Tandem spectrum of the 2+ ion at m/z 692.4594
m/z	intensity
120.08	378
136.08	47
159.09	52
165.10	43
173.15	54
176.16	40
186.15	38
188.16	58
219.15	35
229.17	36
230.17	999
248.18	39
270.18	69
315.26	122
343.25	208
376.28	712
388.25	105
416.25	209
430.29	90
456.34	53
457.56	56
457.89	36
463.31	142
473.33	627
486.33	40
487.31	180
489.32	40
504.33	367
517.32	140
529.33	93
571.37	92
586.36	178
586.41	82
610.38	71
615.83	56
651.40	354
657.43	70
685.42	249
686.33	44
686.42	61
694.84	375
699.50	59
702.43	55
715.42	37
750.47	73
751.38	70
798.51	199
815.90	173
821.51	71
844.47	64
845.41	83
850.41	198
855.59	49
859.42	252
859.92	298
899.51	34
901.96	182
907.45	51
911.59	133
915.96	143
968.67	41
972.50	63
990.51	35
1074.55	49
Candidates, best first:
* (tmt)-WLGVLLPK(tmt) (prob. 0.99)
Mods: a TMT 6/10/11-plex tag on the N-terminus and a TMT 6/10/11-plex tag on K8
Elemental formula: C63[13C]8H116N12[15N]2O13
Monoisotopic mass: 1382.9055 Da
Cleavages seen: 7 of 7
Stretches of unproven order: none
Explained peaks: y1 376.28; y2 473.33; y3 586.41; y4 699.50; y6 855.59; y7 968.67; b1 416.25; b2 529.33; b3 586.36; b4 685.42; b5 798.51; b6 911.59; a1 388.25; a4 657.43; LGV internal 270.18; imm. W 159.09; tag ion 230.17

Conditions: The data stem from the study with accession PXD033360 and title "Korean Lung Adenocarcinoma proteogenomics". Material from Homo sapiens was analysed. Proteins were digested with trypsin. Note that the data were acquired on Q Exactive with HCD fragmentation.